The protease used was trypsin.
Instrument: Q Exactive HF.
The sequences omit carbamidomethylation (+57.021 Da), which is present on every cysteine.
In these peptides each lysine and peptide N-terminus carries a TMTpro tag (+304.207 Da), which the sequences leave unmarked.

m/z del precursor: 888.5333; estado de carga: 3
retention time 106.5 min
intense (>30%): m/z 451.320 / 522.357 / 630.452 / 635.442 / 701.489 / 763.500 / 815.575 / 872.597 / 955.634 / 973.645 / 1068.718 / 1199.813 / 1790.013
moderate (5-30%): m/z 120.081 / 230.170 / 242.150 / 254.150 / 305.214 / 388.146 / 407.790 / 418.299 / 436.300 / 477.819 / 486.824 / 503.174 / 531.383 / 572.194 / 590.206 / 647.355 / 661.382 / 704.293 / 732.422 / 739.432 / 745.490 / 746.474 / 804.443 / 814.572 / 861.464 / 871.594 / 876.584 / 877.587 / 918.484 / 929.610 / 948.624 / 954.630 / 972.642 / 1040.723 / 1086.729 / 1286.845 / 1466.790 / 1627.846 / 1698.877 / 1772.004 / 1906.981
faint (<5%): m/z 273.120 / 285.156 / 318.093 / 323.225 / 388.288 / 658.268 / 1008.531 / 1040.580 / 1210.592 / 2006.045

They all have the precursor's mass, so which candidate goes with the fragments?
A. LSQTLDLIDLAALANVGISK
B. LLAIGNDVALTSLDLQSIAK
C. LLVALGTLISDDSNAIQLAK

LLVALGTLISDDSNAIQLAK (C).

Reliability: confident
Peak identities:
b4: 701.489
y2: 522.357
y1: 451.320
y4: 763.500
y3: 635.442
b3: 630.452
b2: 531.383
y4-NH3: 746.474
b1: 418.299
b5: 814.572
b7: 972.642
b7-H2O: 954.630
y5: 876.584
y4-H2O: 745.490
intact tag: 305.214
b6: 871.594
IQ internal: 242.150
DSNA internal: 388.146
SNA internal: 273.120
SDD internal: 318.093